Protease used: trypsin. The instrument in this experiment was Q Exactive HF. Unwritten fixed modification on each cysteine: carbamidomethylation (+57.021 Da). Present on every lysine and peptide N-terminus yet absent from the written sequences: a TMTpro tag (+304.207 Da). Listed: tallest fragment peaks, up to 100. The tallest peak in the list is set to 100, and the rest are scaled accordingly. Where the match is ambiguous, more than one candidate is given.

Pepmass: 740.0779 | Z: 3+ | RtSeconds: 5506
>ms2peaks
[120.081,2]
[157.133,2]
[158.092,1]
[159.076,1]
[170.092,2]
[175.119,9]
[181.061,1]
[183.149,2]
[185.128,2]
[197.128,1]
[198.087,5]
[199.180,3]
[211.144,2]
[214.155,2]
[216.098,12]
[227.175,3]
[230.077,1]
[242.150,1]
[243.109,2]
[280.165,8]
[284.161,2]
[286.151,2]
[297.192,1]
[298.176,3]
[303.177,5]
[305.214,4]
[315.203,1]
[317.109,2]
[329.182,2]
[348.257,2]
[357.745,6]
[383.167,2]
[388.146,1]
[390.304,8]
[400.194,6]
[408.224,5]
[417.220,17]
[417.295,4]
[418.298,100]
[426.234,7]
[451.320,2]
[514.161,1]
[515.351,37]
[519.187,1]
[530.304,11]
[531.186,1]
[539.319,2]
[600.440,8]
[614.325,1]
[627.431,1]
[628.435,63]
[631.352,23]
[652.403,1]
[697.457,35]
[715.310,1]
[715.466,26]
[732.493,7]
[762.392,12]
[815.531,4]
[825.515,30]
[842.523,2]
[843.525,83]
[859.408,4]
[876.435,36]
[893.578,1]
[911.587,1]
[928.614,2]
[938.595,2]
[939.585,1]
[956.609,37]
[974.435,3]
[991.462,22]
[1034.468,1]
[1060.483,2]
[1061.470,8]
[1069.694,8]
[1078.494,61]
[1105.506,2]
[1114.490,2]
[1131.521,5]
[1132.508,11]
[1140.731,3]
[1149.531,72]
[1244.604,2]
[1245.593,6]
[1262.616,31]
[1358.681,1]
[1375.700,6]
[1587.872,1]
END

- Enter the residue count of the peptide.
  The peptide is 17 residues long.

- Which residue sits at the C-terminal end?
  Arginine, symbol R.

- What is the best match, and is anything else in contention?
  IPLSQLLASDNMTINQR 0.99

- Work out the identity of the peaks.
  175.119: y1, 303.177: y2, 417.220: y3, 530.304: y4, 631.352: y5, 762.392: y6, 876.435: y7, 991.462: y8, 1078.494: y9, 1149.531: y10, 1262.616: y11, 1375.700: y12, 418.298: b1, 515.351: b2, 628.435: b3, 715.466: b4, 843.525: b5, 956.609: b6, 1069.694: b7, 1140.731: b8, 1587.872: b12, 158.092: y1-NH3, 286.151: y2-NH3, 400.194: y3-NH3, 614.325: y5-NH3, 859.408: y7-NH3, 974.435: y8-NH3, 1060.483: y9-H2O, 1061.470: y9-NH3, 1131.521: y10-H2O, 1132.508: y10-NH3, 1244.604: y11-H2O, 1245.593: y11-NH3, 1358.681: y12-NH3, 697.457: b4-H2O, 825.515: b5-H2O, 938.595: b6-H2O, 939.585: b6-NH3, 390.304: a1, 600.440: a3, 815.531: a5, 928.614: a6, 157.133: int LA-CO, 159.076: int AS, 183.149: int PL-CO, 185.128: int LA, 198.087: int SQ-H2O, 199.180: int LL-CO, 211.144: int PL, 214.155: int QL-CO, 216.098: int SQ, 227.175: int LL, 230.077: int DN, 242.150: int QL, 243.109: int NQ, 280.165: int PLS-H2O, 298.176: int PLS, 317.109: int SDN, 329.182: int LSQ, 388.146: int ASDN, 426.234: int PLSQ, 539.319: int PLSQL, 652.403: int PLSQLL, 305.214: intact tag

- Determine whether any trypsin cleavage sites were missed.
  Zero missed sites.